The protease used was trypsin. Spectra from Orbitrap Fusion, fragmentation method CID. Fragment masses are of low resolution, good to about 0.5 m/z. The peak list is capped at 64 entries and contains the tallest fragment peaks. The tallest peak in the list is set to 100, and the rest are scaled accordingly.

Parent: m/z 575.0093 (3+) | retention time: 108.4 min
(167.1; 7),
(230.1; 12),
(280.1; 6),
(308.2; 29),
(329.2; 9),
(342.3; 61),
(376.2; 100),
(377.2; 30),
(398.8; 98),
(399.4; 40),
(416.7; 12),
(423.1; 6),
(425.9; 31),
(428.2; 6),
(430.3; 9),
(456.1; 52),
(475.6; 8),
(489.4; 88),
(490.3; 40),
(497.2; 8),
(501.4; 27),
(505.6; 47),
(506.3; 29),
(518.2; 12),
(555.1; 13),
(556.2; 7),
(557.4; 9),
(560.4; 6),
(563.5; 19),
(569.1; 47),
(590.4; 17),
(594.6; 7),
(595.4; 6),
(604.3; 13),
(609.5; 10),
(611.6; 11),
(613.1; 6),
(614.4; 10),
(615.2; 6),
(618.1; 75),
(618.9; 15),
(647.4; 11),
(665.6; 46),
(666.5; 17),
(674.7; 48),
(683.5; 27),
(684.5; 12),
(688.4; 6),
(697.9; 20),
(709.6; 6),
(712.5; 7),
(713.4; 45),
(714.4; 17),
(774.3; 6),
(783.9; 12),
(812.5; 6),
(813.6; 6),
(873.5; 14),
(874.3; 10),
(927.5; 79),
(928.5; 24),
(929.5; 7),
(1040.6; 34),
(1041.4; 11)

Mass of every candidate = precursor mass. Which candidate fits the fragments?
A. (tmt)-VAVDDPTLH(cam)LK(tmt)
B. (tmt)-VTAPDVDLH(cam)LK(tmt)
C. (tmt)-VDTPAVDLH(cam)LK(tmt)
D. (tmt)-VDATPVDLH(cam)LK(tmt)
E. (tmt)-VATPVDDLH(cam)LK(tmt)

Option: B; peptide: (tmt)-VTAPDVDLH(cam)LK(tmt). Per candidate, the matched b and y ions number 14 for A, 20 for B, 15 for C, 15 for D and 16 for E.

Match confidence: strong, 90%
Fragment matches:
m/z 376.2: y1
m/z 489.4: y2
m/z 683.5: y3
m/z 342.3: y3++
m/z 398.8: y4++
m/z 456.1: y5++
m/z 505.6: y6++
m/z 563.5: y7++
m/z 647.4: y9++
m/z 697.9: y10++
m/z 329.2: b1
m/z 430.3: b2
m/z 501.4: b3
m/z 713.4: b5
m/z 812.5: b6
m/z 927.5: b7
m/z 1040.6: b8
m/z 618.1: b9++
m/z 674.7: b10++
m/z 665.6: b10-H2O++ or y3-H2O
m/z 569.1: prec-H2O+++
m/z 377.2: y1 iso1
m/z 490.3: y2 iso1
m/z 684.5: y3 iso1
m/z 714.4: b5 iso1
m/z 928.5: b7 iso1
m/z 1041.4: b8 iso1